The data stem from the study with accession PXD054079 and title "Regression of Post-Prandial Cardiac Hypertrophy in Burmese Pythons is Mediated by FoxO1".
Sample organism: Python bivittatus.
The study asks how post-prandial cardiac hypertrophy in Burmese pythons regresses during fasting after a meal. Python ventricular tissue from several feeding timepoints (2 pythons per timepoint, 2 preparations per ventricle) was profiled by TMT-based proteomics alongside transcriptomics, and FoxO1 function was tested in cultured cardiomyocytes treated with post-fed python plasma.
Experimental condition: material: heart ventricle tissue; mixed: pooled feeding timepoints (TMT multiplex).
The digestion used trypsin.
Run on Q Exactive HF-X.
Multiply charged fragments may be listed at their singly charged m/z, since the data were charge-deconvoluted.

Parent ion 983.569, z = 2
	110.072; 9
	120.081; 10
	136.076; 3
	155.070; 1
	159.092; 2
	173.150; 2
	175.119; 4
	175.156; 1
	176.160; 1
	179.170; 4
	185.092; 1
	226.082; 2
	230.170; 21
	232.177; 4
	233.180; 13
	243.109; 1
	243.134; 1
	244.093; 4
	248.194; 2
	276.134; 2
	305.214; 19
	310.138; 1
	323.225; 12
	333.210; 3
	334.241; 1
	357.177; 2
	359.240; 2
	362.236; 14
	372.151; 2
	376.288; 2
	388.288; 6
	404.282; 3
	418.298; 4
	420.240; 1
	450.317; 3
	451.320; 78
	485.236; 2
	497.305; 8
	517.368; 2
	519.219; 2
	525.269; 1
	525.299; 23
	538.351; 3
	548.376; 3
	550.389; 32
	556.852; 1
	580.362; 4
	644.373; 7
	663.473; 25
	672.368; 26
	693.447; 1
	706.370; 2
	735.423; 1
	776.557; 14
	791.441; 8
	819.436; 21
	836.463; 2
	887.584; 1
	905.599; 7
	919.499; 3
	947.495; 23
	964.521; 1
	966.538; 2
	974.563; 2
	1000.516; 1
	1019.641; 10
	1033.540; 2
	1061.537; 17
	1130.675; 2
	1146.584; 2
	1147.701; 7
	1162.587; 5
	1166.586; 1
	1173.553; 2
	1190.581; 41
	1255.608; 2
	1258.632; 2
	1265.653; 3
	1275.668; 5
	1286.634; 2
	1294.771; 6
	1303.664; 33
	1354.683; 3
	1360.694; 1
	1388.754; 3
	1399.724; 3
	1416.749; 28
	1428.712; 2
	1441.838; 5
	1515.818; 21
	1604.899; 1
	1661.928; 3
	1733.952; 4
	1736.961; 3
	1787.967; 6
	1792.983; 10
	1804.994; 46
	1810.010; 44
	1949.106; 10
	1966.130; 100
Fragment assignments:
ion	m/z
imm(F)	120.081
imm(Y)	136.076
int NE-H2O	226.082
int QN	243.109
int EL	243.134
int NE	244.093
int FQ	276.134
cleaved tag	305.214
a(1)	334.241
int NEL	357.177
b(1)	362.236
int QNE	372.151
y(1)	451.320
int QNEL	485.236
a(2)	497.305
int FQNE	519.219
b(2)	525.299
y(2)	550.389
a(3)	644.373
y(3)	663.473
b(3)	672.368
y(4)	776.557
a(4)	791.441
b(4)	819.436
y(5)-H2O	887.584
y(5)	905.599
a(5)	919.499
b(5)	947.495
p-H2O²⁺	974.563
y(6)	1019.641
a(6)	1033.540
b(6)	1061.537
y(7)-NH3	1130.675
y(7)	1147.701
a(7)	1162.587
b(7)-NH3	1173.553
b(7)	1190.581
a(8)	1275.668
b(8)-NH3	1286.634
y(8)	1294.771
b(8)	1303.664
a(9)	1388.754
b(9)-NH3	1399.724
b(9)	1416.749
y(9)	1441.838
b(10)	1515.818
y(10)	1604.899
p	1966.130
Suggested sequence: (tmtpro)-GYFFQNELLVK(tmtpro)
How sure: 0.99
Other contenders: -
Modified residues: a TMTpro tag on the N-terminus and a TMTpro tag on K11; Monoisotopic mass: 1965.1221 Da; Matched intensity: 70%; Bonds covered: 10 of 10; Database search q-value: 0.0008; Measured neutral mass: 1965.123 Da